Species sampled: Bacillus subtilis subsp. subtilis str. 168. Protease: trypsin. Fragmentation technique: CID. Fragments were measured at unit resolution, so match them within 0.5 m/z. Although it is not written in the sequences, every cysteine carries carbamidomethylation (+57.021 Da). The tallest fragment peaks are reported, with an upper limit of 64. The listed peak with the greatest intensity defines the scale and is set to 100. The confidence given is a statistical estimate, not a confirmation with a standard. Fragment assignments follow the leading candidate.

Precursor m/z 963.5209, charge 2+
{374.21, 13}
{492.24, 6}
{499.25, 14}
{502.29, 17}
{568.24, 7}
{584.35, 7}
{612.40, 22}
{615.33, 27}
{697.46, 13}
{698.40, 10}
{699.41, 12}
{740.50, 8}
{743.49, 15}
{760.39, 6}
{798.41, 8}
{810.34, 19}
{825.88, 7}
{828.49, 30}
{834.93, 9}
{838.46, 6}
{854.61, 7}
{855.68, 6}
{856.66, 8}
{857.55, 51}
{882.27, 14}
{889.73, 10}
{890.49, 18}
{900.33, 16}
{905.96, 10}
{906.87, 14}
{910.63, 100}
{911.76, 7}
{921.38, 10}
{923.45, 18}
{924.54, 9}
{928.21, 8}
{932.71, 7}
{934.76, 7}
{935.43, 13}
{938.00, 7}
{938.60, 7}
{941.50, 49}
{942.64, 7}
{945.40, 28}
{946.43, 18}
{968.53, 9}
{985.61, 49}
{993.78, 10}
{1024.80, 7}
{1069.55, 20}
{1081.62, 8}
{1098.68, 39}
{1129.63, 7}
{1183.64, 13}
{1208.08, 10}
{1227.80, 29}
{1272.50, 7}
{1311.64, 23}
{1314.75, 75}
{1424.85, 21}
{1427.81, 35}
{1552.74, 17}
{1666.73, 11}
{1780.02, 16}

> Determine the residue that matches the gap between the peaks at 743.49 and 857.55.
The step is 114.06; asparagine (N) has residue mass 114.04 and matches it.

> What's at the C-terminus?
K, that is, lysine.

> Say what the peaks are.
374.21 (y3+), 502.29 (y4+), 615.33 (y5+), 743.49 (y6+), 857.55 (y7+), 985.61 (y8+), 1098.68 (y9+), 1227.80 (y10+), 1314.75 (y11+), 1427.81 (y12+), 834.93 (y14++), 499.25 (b5+), 612.40 (b6+), 699.41 (b7+), 828.49 (b8+), 941.50 (b9+), 1069.55 (b10+), 1183.64 (b11+), 1311.64 (b12+), 1424.85 (b13+), 1552.74 (b14+), 1780.02 (b16+), 968.53 (y8-NH3+), 1081.62 (y9-NH3+), 923.45 (b9-H2O+), 584.35 (a6+), 942.64 (b9+ isotope)

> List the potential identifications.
{"GAEQIISEIQNQLQNLK": 0.99}

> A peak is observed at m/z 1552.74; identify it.
The ion at m/z 1552.74 is b14+, corresponding to the first 14 residues (GAEQIISEIQNQLQ), charge 1+.

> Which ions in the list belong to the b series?
b5, b6, b7, b8, b9, b10, b11, b12, b13, b14 and b16.

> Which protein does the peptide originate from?
Transition state regulatory protein AbrB (abrB, P08874), residues 80 to 96.